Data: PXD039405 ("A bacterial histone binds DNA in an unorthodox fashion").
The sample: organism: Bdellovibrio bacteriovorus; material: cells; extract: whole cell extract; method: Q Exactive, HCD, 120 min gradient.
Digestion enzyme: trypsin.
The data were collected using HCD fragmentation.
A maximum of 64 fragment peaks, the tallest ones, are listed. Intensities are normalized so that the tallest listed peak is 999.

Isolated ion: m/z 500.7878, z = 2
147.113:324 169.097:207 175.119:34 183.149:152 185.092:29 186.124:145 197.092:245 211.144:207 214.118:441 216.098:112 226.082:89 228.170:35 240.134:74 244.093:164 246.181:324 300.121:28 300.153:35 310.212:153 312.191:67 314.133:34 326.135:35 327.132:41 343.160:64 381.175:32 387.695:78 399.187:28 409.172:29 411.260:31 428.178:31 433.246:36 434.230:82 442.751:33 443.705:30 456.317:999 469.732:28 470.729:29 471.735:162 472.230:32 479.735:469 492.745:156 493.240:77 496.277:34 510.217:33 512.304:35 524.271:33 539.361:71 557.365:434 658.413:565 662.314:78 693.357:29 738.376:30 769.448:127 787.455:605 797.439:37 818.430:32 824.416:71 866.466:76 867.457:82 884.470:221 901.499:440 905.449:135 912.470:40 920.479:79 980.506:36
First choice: VNETTPIVK
Match confidence: 99%
PTMs: none
Explained intensity: 69%
Cleavages seen: 7 of 8
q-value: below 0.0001
Protein's organism: Bdellovibrio bacteriovorus
Measured neutral mass: 999.561 Da
Peak assignments: 456.317 is y(4), 787.455 is y(7), 658.413 is y(6), 214.118 is b(2), 901.499 is y(8), 557.365 is y(5), 147.113 is y(1), 246.181 is y(2), 197.092 is b(2)-NH3, 884.470 is y(8)-NH3, 211.144 is internal PI, 244.093 is internal NE, 310.212 is internal PIV, 183.149 is internal PI-CO, 186.124 is a(2), 769.448 is y(7)-H2O, 216.098 is internal NE-CO, 226.082 is internal NE-H2O, 312.191 is internal TPI, 343.160 is b(3), 326.135 is b(3)-NH3, 300.153 is internal TTP, 228.170 is y(2)-H2O, 411.260 is internal TPIV